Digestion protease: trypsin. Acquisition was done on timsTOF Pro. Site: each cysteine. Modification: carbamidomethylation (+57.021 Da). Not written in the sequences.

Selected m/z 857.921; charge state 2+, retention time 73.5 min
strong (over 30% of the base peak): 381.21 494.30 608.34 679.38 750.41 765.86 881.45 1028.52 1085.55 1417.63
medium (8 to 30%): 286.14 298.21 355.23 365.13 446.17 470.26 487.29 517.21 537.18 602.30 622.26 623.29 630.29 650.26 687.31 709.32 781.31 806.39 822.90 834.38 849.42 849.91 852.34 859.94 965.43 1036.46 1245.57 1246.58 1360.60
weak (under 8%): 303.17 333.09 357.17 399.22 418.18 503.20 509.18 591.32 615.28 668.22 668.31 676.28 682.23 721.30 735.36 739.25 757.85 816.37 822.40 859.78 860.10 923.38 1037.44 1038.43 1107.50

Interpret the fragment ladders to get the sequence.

Precursor m/z 857.921, charge 2+, neutral mass 1713.827 Da.

The y ions, taken from the C-terminus, build up from water plus a proton (19.018):
y(n) 381.21: +362.19 = a stretch of undetermined residues
y(n) 494.30: +113.09 = L/I
y(n) 608.34: +114.04 = N
y(n) 679.38: +71.04 = A
y(n) 750.41: +71.03 = A
y(n) 881.45: +131.04 = M
y(n) 1028.52: +147.07 = F
y(n) 1085.55: +57.03 = G
y(n) 1245.57: +160.02 = C(+57.02)
y(n) 1360.60: +115.03 = D
y(n) 1417.63: +57.03 = G
Between the last y ion and the whole peptide (MH+): 297.20 = a stretch of undetermined residues

b ladder, read from the N-terminal end, beginning with a proton (1.007):
b(n) 298.21: +297.20 = a stretch of undetermined residues
b(n) 355.23: +57.02 = G
b(n) 470.26: +115.03 = D
b(n) 630.29: +160.03 = C(+57.02)
b(n) 687.31: +57.02 = G
b(n) 834.38: +147.07 = F
b(n) 965.43: +131.05 = M
b(n) 1036.46: +71.03 = A
b(n) 1107.50: +71.04 = A

Putting the steps together: <297.20>GDCGFMAANL<362.19>. This is not a full sequence. Read L as L or I.

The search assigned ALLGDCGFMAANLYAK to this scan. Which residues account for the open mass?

297.20 = ALL (calculated 297.205)
362.19 = YAK (calculated 362.195)
Whole peptide: calculated 1713.822 Da, measured 1713.827.

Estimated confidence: 99%
Peak annotations: int LGD = 286.14; b3+ = 298.21; int GDC = 333.09; b4+ = 355.23; int CGF = 365.13; y3+ = 381.21; int LLGD = 399.22; int LGDC = 446.17; b5+ = 470.26; y4+ = 494.30; y5-NH3+ = 591.32; a6+ = 602.30; y5+ = 608.34; y11++ = 623.29; b6+ = 630.29; y6+ = 679.38; b7+ = 687.31; y13++ = 709.32; y7+ = 750.41; y14++ = 765.86; a8+ = 806.39; b8-H2O+ = 816.37; y15++ = 822.40; y15++ 13C = 822.90; b8+ = 834.38; y8+ = 881.45; b9+ = 965.43; y9+ = 1028.52; b10+ = 1036.46; y10+ = 1085.55; b11+ = 1107.50; y11+ = 1245.57; y11+ 13C = 1246.58; y12+ = 1360.60; y13+ = 1417.63